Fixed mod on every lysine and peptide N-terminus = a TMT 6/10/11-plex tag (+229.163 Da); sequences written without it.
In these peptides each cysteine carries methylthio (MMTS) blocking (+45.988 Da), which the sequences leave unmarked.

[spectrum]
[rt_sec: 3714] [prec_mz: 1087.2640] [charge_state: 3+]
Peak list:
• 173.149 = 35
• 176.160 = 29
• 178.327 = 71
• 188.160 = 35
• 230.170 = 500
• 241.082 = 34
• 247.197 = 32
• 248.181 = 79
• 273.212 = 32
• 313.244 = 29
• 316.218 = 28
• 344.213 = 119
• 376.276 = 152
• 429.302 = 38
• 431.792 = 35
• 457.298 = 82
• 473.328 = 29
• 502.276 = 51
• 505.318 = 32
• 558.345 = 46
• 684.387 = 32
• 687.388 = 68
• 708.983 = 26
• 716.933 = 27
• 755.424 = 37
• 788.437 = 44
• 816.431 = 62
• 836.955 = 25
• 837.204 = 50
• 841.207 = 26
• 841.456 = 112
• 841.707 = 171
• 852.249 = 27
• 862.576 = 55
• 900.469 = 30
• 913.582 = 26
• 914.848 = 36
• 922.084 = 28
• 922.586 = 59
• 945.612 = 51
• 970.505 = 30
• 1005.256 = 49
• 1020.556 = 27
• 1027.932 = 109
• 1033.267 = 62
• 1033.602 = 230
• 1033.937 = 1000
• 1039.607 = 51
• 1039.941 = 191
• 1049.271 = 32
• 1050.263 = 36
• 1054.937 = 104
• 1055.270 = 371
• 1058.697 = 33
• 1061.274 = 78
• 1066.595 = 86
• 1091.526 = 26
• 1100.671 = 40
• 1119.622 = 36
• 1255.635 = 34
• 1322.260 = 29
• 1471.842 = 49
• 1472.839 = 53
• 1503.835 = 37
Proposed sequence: NLTEEM(ox)AGLDENIAKLT(ph)KEK [high, 99%]
Chemical formula: C127[13C]16H244N29[15N]4O47PS
Intensity explained: 29%
Backbone bonds with an ion: 9 of 19
Peak identities: 230.170 [whole tag]; 316.218 [a1]; 344.213 [b1]; 376.276 [y1]; 429.302 [a2]; 431.792 [y3++]; 457.298 [b2]; 505.318 [y2]; 558.345 [b3]; 687.388 [b4]; 788.437 [a5]; 816.431 [b5]; 862.576 [y3]; 922.084 [y10-H3PO4++]; 922.586 [y10-H3PO4++ isotope]; 945.612 [y4-H3PO4]; 970.505 [b7-CH4SO]; 1058.697 [y5-H3PO4]; 1091.526 [b8]; 1255.635 [b10-CH4SO]

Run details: Sample from Mus musculus. Sample details: strain: C57BL/6J; material: quadriceps muscle; extract: TiO2 phosphopeptide enrichment (acetyl-lysine flow-through); sex: male; mixed groups: young, aged, aged + Corylin, pooled reference. The protease used was trypsin. Measurements were performed with Orbitrap Fusion Lumos as the instrument.